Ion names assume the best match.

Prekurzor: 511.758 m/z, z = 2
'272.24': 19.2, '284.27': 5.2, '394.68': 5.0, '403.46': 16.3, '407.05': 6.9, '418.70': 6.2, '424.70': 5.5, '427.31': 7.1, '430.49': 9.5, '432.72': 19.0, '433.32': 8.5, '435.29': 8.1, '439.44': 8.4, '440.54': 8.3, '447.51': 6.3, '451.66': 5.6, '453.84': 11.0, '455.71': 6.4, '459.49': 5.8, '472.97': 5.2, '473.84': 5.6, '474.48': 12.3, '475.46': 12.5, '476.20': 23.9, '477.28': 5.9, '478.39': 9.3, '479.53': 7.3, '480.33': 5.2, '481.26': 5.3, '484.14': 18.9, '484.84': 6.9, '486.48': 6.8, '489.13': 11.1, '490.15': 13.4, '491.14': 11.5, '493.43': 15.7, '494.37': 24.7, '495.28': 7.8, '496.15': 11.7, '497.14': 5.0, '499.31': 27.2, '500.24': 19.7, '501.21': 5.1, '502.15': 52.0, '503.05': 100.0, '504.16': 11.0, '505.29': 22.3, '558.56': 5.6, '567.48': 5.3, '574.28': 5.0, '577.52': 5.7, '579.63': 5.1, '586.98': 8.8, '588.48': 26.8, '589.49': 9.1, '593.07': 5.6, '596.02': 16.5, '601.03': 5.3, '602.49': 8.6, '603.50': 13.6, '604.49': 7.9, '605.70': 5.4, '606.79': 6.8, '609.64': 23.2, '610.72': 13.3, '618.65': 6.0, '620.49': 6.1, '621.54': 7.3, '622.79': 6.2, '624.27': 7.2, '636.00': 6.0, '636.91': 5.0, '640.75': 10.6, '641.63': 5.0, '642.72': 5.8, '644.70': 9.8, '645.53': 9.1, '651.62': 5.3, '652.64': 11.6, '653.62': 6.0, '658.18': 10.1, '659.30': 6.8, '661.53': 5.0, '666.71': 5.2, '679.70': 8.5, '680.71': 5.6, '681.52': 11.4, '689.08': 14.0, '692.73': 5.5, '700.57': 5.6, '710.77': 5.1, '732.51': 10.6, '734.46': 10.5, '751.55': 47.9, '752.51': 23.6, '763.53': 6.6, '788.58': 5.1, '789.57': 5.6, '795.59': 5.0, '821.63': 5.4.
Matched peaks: p-H2O^2 = 503.05, y6 = 751.55, y5 = 588.48, y6 isotope = 752.51, y2 or b3 = 272.24, y3 = 403.46, b6-NH3 = 603.50, y4 = 474.48, b7-NH3 or y6-NH3 = 734.46, y5 isotope = 589.49, b6-H2O = 602.49, b4 = 435.29, b6 = 620.49
Sequence: ASIYNAMPR
Conf.: 99%
Modifications: none
Monoisotopic mass: 1021.5015 Da
Explained intensity: 27%
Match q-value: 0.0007
Protein match: Phosphoserine aminotransferase (SELMODRAFT_133092, D8T6I5)
Protein positions: 402-410
Species: Selaginella moellendorffii

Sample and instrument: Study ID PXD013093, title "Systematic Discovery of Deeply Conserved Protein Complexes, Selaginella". Species: Selaginella moellendorffii. Conditions of this sample: run type: fraction series; material: green tissue; extract: native protein extract, size exclusion chromatography; fraction: SEC fraction 20. Proteins were subjected to digestion with trypsin. Mass spectrometer: Orbitrap Fusion Lumos. Expect fragment mass errors of up to 0.5 m/z.